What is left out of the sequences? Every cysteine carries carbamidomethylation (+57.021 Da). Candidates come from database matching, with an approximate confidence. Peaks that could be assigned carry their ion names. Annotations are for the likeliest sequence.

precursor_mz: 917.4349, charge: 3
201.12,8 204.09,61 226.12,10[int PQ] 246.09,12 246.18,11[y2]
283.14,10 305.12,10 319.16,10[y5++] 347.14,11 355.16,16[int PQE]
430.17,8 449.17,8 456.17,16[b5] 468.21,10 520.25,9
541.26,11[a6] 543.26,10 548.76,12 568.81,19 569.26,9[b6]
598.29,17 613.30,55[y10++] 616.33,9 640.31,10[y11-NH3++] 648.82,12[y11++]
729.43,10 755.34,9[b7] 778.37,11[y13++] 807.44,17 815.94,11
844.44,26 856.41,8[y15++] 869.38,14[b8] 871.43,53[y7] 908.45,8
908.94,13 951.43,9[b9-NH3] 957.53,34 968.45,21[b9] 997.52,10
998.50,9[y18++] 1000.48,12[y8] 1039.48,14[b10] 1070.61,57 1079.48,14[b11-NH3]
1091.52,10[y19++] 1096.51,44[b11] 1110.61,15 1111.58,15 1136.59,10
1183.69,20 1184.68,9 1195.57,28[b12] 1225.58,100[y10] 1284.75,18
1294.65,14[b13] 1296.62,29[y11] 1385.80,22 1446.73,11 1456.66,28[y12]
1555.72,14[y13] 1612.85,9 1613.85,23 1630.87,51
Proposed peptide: APDGDIWNVAGVVCAPQEPHFDEVK
Probability correct: 0.90
Next best: PADGDIWNVAGVVCAPQEPHFDEVK, probability 0.10
Elemental formula: C122H180N32O39S
Calculated mass: 2749.2806 Da
Intensity explained: 50%
From protein: Cysteine proteinase (PSYICH_LOCUS10992, A0A9P0D6J4)
Location: 95-119
Protein's organism: Psylliodes chrysocephalus
Measured neutral mass: 2749.283 Da
Residues whose order the peaks leave open: A1-D5, P16-Q17, P19-H20, F21-E23, V24-K25

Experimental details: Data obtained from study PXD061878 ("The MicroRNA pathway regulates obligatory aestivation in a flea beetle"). Sampled organism(s): Psylliodes chrysocephalus. Sample conditions: material: whole body, adult females (pool of 4). The protease here was trypsin. Setup: Q Exactive, HCD.